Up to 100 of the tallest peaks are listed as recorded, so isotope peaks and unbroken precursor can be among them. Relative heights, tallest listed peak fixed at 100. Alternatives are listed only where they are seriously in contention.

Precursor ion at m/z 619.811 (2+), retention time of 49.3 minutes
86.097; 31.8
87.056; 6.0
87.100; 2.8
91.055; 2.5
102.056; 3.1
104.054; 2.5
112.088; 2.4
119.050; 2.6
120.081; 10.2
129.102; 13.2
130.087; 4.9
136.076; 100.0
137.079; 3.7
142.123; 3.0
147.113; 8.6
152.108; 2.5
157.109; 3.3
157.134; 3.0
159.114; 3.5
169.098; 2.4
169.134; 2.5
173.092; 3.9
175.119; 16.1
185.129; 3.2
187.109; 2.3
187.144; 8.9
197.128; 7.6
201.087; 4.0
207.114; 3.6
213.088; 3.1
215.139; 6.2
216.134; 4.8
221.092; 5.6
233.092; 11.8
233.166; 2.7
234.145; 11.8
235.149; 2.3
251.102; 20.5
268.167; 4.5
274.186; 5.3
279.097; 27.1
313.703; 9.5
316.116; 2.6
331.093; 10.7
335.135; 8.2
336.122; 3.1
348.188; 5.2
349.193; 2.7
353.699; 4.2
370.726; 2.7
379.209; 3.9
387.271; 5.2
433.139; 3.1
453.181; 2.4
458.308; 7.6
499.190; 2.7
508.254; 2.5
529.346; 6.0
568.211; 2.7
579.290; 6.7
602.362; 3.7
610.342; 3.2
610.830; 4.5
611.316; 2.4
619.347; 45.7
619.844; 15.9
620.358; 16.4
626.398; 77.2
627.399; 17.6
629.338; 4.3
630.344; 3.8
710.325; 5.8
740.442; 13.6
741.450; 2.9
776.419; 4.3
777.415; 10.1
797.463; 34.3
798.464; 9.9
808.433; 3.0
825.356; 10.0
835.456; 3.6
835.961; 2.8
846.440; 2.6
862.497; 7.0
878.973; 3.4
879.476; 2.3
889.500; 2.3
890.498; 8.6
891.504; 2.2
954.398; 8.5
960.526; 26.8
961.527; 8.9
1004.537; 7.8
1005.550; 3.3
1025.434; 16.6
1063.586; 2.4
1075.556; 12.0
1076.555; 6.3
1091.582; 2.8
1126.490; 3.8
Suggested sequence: YDYGNPAALVR
Probability correct: 99%
Other candidates: nothing close
Mods: none | Elemental formula: C56H83N15O17 | Backbone bonds with an ion: 10 of 10 | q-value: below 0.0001 | Protein's organism: Paracoccus denitrificans | Observed mass: 1237.607 Da
Fragment annotation:
175.119 → y1
274.186 → y2
387.271 → y3
458.308 → y4
529.346 → y5
626.398 → y6
313.703 → y6^2
740.442 → y7
370.726 → y7^2
797.463 → y8
960.526 → y9
1075.556 → y10
279.097 → b2
157.109 → y1-H2O
251.102 → a2
157.134 → internal AL-CO
169.098 → internal PA
185.129 → internal AL
221.092 → internal YG
335.135 → internal YGN
336.122 → internal DYG
86.097 → imm. L/I
87.056 → imm. N
112.088 → imm. R-NH3
136.076 → imm. Y
87.100 → imm. L/I M+1
137.079 → imm. Y M+1
627.399 → y6 M+1
741.450 → y7 M+1
798.464 → y8 M+1
961.527 → y9 M+1
1076.555 → y10 M+1

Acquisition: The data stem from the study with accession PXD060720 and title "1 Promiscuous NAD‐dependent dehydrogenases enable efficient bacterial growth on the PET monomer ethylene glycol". Derived from Paracoccus denitrificans SD1. Experimental condition: material: cells. The proteins underwent trypsin digestion. Fragment spectra were generated by HCD and measured on Orbitrap Exploris 480.